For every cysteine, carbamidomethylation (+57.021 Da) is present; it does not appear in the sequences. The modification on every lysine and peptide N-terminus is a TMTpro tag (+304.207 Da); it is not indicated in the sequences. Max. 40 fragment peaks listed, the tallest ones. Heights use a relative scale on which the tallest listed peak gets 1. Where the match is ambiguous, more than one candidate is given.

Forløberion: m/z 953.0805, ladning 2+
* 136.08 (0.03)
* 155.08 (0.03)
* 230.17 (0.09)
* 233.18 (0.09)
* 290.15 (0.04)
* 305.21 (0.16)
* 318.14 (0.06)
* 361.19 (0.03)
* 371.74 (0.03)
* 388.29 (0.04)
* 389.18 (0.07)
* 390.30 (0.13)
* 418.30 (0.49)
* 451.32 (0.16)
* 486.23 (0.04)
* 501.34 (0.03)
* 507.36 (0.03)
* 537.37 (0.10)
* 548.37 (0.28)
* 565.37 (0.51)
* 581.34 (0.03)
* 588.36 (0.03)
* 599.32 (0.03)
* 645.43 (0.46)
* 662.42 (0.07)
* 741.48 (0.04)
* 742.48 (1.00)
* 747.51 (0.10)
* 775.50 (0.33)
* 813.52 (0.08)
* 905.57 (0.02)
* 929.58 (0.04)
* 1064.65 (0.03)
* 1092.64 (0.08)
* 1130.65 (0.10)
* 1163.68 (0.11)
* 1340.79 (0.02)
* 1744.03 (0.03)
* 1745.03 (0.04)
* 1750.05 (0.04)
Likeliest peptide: LFPLPGYAPPPK
Certainty: 99%
Calculated monoisotopic mass: 1904.1421 Da | Mass error: +2.3 ppm | Backbone bonds with an ion: 10 of 11 | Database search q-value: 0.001 | Taxon: Homo sapiens
Assigned peaks: y(4) at 742.48, b(2) at 565.37, b(1) at 418.30, y(3) at 645.43, b(4) at 775.50, y(2) at 548.37, y(1) at 451.32, whole tag at 305.21, a(1) at 390.30, b(8) at 1163.68, a(4) at 747.51, a(2) at 537.37, y(8) at 1130.65, y(5) at 813.52, b(7) at 1092.64, int(PGYA) at 389.18, b(3) at 662.42, int(PGY) at 318.14, b(6) at 929.58, int(PGYAP) at 486.23, a(7) at 1064.65, immonium Y at 136.08, int(PLPGYA) at 599.32, int(PG) at 155.08, y(10) at 1340.79

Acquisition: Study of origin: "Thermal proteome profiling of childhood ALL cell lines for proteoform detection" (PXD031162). organism=Homo sapiens. Recorded for this sample: material: cells; health: childhood B cell precursor acute lymphoblastic leukemia; extract: soluble protein after heat treatment; fraction: 56. The digestion used trypsin. Spectra from Q Exactive HF, fragmentation method HCD.